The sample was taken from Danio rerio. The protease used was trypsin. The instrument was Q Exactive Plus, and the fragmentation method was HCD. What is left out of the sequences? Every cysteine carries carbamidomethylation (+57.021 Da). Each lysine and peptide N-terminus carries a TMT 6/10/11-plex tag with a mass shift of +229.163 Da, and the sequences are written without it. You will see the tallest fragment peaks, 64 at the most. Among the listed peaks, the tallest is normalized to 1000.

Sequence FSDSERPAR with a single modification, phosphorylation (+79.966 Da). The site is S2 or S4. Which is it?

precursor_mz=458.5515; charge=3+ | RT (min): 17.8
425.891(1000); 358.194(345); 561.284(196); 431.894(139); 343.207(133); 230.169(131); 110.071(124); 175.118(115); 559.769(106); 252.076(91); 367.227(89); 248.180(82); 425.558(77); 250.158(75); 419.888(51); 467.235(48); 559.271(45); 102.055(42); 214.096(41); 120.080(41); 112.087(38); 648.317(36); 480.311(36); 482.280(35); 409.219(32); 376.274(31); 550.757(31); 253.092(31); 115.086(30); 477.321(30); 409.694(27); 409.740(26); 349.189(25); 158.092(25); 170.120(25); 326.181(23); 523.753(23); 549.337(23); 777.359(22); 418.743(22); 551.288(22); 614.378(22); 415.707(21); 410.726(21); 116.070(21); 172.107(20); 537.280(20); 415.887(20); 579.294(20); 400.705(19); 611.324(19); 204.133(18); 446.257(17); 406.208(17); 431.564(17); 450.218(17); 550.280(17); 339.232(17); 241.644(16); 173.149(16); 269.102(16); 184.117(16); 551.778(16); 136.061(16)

The modification lies on S2, hence FS(+79.97)DSERPAR. Modification at S2 explains y6++ at 358.194 and y7++ at 415.707; modification at S4 does not.

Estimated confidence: probable
Also possible: FSDS(+79.97)ERPAR [outside chance]
Peaks accounted for (first sequence):
  175.118 y1
  343.207 y3
  172.107 y3++
  250.158 y4++
  358.194 y6++
  415.707 y7++
  158.092 y1-NH3
  326.181 y3-NH3
  482.280 y4-NH3
  241.644 y4-NH3++
  611.324 y5-NH3
  349.189 y6-H2O++
  450.218 y8-H3PO4++
  446.257 b2-H3PO4
  561.284 b3-H3PO4
  648.317 b4-H3PO4
  777.359 b5-H3PO4
  467.235 b6-H3PO4++
  425.891 parent-H3PO4+++
  102.055 imm. E
  112.087 imm. R-NH3
  120.080 imm. F
  230.169 tag ion